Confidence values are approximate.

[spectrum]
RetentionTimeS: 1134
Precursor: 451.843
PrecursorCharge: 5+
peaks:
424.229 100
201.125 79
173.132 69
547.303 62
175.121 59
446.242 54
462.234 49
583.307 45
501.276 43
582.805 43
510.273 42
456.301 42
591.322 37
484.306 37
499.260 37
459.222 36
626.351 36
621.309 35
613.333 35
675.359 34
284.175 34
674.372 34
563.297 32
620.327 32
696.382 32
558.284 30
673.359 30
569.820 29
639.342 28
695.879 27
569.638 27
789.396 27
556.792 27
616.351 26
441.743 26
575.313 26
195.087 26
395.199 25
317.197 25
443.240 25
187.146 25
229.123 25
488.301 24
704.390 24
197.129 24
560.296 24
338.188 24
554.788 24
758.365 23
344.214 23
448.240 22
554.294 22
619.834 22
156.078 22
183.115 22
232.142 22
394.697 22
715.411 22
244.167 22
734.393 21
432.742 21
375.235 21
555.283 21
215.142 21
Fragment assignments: 284.175 = y2 +HK, 556.792 = y9^2, 613.333 = y10^2 +I, 734.393 = y12^2 +EL, 394.697 = b7^2, 459.222 = b8^2 +E, 558.284 = b14^3, 563.297 = b10-18^2, 448.240 = precursor-18^5
Interpretation: GTHQHQVELIERDEVSLHK (confidence 0.90)
Modifications: none
Molecular formula: C96H155N31O32
From protein: E3 ubiquitin-protein ligase BRE1A (RNF20, Q5VTR2)
Position in protein: 414-432
Taxon: Homo sapiens
Measured neutral mass: 2254.179 Da

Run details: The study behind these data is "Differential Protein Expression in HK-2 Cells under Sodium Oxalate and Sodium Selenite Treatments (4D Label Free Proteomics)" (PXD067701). Material from Homo sapiens was analysed. The sample: strain: HK-2; material: cells; treatment: sodium oxalate. Proteins were digested with trypsin. MS2 spectra: HCD, acquired on Q Exactive.